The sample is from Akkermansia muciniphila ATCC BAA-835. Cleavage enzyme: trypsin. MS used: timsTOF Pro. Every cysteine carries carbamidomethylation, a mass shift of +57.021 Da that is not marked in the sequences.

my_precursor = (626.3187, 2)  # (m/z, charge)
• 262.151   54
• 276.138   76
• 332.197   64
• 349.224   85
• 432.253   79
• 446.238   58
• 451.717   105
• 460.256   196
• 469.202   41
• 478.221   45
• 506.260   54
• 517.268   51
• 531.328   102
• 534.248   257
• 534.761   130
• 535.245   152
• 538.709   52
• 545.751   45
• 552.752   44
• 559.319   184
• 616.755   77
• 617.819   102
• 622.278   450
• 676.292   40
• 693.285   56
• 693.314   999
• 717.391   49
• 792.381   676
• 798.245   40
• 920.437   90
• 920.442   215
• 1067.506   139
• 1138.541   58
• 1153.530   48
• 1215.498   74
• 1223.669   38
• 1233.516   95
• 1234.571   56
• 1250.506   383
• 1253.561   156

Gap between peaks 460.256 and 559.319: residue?
Measured gap 99.063 versus residue mass 99.068: a match to valine (V).

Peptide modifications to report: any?
Modifications to report: none.

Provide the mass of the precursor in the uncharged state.
Applying (m/z − 1.00728) × 2 yields 1250.623 Da.

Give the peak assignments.
262.151 y2; 478.221 y4; 535.245 y5; 622.278 y6; 693.314 y7; 792.381 y8; 920.442 y9; 1067.506 y10; 1138.541 y11; 332.197 b3; 460.256 b4; 559.319 b5; 717.391 b7; 676.292 y7-NH3; 451.717 y9-H2O++; 531.328 a5; 446.238 internal AFQV

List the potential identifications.
IAFQVASGTDSR
How sure: 99%
Next best: none